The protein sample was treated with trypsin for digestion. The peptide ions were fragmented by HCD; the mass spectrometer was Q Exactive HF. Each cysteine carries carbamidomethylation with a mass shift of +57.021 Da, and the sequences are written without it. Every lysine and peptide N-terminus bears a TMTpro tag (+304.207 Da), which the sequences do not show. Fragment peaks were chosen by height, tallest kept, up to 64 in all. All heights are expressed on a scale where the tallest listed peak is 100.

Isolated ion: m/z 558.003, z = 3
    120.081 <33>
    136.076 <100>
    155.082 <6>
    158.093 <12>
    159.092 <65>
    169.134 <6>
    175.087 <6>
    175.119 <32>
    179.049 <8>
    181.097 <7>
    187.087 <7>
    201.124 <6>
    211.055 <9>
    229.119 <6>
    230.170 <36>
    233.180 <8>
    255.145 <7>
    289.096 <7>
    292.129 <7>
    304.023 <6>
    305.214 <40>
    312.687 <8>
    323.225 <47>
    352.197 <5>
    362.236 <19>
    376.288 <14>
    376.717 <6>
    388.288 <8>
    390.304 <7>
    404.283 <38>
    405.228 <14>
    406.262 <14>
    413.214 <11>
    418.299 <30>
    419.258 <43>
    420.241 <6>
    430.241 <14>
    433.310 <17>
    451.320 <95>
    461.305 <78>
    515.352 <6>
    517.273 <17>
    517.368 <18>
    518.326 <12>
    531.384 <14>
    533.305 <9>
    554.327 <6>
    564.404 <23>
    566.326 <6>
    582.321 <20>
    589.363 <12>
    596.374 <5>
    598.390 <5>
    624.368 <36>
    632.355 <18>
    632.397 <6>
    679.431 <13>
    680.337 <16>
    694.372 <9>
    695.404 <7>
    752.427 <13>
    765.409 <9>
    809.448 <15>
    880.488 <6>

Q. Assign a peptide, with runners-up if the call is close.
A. GVYQGALDLK, 99%

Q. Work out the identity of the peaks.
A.
* 136.076 = Imm-Y
* 305.214 = cleaved tag
* 362.236 = b1
* 433.310 = a2
* 451.320 = y1
* 461.305 = b2
* 564.404 = y2
* 596.374 = a3
* 624.368 = b3
* 679.431 = y3
* 752.427 = b4
* 809.448 = b5
* 880.488 = b6

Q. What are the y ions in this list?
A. y1, y2 and y3.

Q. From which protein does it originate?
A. E3 ubiquitin/ISG15 ligase TRIM25 (Trim25, Q6P7B3), residues 335 to 344.